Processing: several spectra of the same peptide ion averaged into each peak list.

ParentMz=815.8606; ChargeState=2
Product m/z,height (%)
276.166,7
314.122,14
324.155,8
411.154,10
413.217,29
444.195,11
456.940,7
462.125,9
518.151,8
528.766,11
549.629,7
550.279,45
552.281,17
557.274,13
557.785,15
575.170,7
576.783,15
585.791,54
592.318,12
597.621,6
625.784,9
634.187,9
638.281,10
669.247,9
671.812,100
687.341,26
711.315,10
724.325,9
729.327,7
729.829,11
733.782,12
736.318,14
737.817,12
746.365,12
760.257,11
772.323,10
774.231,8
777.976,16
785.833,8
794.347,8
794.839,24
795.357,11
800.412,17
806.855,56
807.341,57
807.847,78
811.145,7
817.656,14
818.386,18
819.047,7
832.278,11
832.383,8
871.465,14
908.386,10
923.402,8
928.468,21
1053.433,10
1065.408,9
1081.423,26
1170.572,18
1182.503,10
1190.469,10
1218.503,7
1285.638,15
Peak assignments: {"276.166": "y2 +TR", "413.217": "y3 +H", "550.279": "y4 +H", "687.341": "y5 +H", "800.412": "y6 +L", "871.465": "y7 +A", "928.468": "y8 +G", "528.766": "y10^2 +GA", "557.274": "y11^2 +G", "1170.572": "y12 +G", "585.791": "y12^2", "1285.638": "y13 +D", "671.812": "y14^2 +G", "729.327": "y15^2 +D", "518.151": "b5", "575.170": "b6 +G", "760.257": "b9 +GAG", "1081.423": "b12 +ALH", "1218.503": "b13 +H", "576.783": "y12-H2O^2", "669.247": "b14-H2O^2", "1053.433": "a12", "806.855": "parent-H2O^2", "807.341": "parent-NH3^2", "557.785": "y11^2 iso1", "729.829": "y15^2 iso1", "807.847": "parent-NH3^2 iso1"}
Best match: (ac)-MDGDGGGAGALHHHTR
Reliability: confident
Modifications: acetylation on the N-terminus; Elemental formula: C65H99N25O23S; Monoisotopic mass: 1629.7066 Da; Bonds covered: 13 of 15; Stretches of unproven order: G7-A8, T15-R16

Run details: Sample from Zea mays. Fragmentation: CID.